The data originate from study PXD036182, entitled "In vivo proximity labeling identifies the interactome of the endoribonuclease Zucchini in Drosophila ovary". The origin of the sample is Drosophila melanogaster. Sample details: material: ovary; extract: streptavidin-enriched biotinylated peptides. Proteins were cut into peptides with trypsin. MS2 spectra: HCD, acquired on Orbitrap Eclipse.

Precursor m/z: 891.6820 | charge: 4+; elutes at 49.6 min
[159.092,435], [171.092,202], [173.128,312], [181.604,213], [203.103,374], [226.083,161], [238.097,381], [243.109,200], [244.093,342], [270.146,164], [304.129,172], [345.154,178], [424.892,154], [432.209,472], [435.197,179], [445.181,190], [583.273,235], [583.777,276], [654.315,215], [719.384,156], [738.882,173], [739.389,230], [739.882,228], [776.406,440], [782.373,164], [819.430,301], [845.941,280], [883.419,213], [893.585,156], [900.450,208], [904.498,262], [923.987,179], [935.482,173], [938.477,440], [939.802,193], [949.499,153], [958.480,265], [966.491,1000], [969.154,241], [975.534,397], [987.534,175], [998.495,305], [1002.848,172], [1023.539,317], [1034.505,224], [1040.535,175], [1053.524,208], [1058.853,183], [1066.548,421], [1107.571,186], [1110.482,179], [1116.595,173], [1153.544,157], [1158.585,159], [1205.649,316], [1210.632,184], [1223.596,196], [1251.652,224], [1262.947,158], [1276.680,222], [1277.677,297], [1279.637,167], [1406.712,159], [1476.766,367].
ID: ENFPEKYC(+57.02)YTVSIGGQNVAEAMVAKGLATC(+57.02)VR at M+1, probability 70%; alternatively ENFPEKYC(+57.02)YTVSIGGQN(+0.98)VAEAMVAKGLATC(+57.02)VR, probability 5%
Either deamidation, or the instrument picked a heavier isotope.
Neutral mass: 3562.699 Da (M+1 peak)
Explained peaks for the first candidate:
[159.092,435] ?, [171.092,202] ?, [173.128,312] ?, [181.604,213] ?, [203.103,374] ?, [226.083,161] b2-H2O+, [238.097,381] ?, [243.109,200] int(GGQ), [244.093,342] b2+, [270.146,164] ?, [304.129,172] ?, [345.154,178] ?, [424.892,154] ?, [432.209,472] ?, [435.197,179] ?, [445.181,190] ?, [583.273,235] ?, [583.777,276] ?, [654.315,215] ?, [719.384,156] y6+, [738.882,173] y14++, [739.389,230] y14++ isotope, [739.882,228] ?, [776.406,440] y7+, [782.373,164] ?, [819.430,301] ?, [845.941,280] ?, [883.419,213] ?, [893.585,156] ?, [900.450,208] ?, [904.498,262] y8+, [923.987,179] ?, [935.482,173] ?, [938.477,440] ?, [939.802,193] ?, [949.499,153] ?, [958.480,265] ?, [966.491,1000] y19++, [969.154,241] ?, [975.534,397] y9+, [987.534,175] ?, [998.495,305] ?, [1002.848,172] ?, [1023.539,317] ?, [1034.505,224] ?, [1040.535,175] ?, [1053.524,208] ?, [1058.853,183] ?, [1066.548,421] y21++, [1107.571,186] y22-NH3++, [1110.482,179] ?, [1116.595,173] ?, [1153.544,157] ?, [1158.585,159] ?, [1205.649,316] y11+, [1210.632,184] ?, [1223.596,196] ?, [1251.652,224] ?, [1262.947,158] ?, [1276.680,222] y12+, [1277.677,297] y12+ isotope, [1279.637,167] ?, [1406.712,159] ?, [1476.766,367] y14+.